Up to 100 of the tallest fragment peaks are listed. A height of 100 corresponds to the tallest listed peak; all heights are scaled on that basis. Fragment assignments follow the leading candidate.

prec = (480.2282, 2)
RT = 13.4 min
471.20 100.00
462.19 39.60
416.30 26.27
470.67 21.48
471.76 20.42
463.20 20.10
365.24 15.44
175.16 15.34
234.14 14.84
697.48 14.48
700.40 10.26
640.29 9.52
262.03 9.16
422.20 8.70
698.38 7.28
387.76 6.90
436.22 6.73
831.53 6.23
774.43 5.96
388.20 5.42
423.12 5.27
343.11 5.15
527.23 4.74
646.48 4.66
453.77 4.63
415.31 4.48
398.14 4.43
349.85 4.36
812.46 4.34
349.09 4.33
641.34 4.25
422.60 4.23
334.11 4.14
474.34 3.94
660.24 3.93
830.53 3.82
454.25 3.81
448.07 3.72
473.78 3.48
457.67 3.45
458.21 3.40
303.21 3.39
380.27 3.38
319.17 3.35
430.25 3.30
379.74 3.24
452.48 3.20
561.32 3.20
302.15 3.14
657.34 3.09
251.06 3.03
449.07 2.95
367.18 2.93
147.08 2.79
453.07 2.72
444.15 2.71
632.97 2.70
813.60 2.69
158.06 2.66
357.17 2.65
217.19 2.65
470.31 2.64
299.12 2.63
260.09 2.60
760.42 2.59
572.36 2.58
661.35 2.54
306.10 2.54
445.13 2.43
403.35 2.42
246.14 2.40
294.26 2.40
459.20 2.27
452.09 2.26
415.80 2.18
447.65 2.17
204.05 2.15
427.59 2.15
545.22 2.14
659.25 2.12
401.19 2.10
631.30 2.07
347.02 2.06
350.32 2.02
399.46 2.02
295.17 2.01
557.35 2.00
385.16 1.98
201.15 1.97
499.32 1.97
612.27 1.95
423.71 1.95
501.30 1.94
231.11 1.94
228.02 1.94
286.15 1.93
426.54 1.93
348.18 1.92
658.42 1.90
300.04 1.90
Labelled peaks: 175.16 y1+ +R, 303.21 y2+ +Q, 416.30 y3+ +L, 774.43 y6+ +NDE, 831.53 y7+ +G, 415.31 b4+, 657.34 b6+ +EL, 640.29 b6-NH3+, 471.20 precursor-H2O++, 641.34 b6-NH3+ isotope
Shortlist: {"QGNDELQR": "very strong"}
Formula: C37H62N14O16
Calculated monoisotopic mass: 958.4468 Da
Mass error: -5.2 ppm
Cleavages seen: 6 of 7
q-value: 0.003
From protein: Probable threonine--tRNA ligase, cytoplasmic (AB1Y20_004623, A0AB34IZL9)
Location: 327-334
Precursor neutral mass: 958.442 Da

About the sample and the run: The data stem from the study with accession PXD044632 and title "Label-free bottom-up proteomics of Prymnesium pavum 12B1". The biological source of the sample is Prymnesium parvum. Conditions of this sample: strain: 12B1; material: lyophilized cell pellet; extract: tryptic peptides (urea/SDS lysate). The protein sample was treated with trypsin for digestion. MS instrument: Orbitrap Fusion | fragmentation: CID. The fragment scans are low resolution (about ±0.5 m/z).